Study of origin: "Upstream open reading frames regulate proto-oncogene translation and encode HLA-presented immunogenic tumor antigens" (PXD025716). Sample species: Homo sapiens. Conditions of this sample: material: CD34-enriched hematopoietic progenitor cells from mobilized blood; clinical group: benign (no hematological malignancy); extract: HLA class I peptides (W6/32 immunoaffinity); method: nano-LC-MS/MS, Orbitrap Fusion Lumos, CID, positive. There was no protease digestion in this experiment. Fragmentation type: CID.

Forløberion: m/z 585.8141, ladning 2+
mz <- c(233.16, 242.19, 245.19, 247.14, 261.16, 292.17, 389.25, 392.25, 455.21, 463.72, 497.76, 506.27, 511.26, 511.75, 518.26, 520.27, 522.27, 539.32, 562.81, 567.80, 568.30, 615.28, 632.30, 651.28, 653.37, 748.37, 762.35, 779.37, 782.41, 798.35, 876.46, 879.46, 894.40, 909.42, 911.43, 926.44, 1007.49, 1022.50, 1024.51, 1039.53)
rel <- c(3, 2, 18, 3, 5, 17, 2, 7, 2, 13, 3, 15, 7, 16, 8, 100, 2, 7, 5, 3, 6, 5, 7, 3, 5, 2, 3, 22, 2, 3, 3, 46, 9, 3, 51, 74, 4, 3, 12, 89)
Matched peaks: 233.16 = int. FL-CO; 245.19 = y2; 261.16 = int. FL; 292.17 = b2; 392.25 = y3; 455.21 = b7-NH3++; 463.72 = b7++; 511.26 = b8-H2O++; 511.75 = b8-NH3++; 518.26 = b4; 520.27 = b8++; 522.27 = int. NFFL; 539.32 = y4; 615.28 = b5-NH3; 632.30 = b5; 653.37 = y5; 748.37 = int. PENFFL; 762.35 = b6-NH3; 779.37 = b6; 782.41 = y6; 879.46 = y7; 909.42 = b7-NH3; 926.44 = b7; 1022.50 = b8-NH3; 1024.51 = y8-H2O; 1039.53 = b8
Rank 1: KYPENFFLL
P(correct): 0.99
Lower-ranked matches: nothing close
Modifications: none | Monoisotopic mass: 1169.6121 Da | Error: +1.3 ppm | Matched intensity: 81% | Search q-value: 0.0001 | Precursor neutral mass: 1169.614 Da | Stretches of unproven order: K1-Y2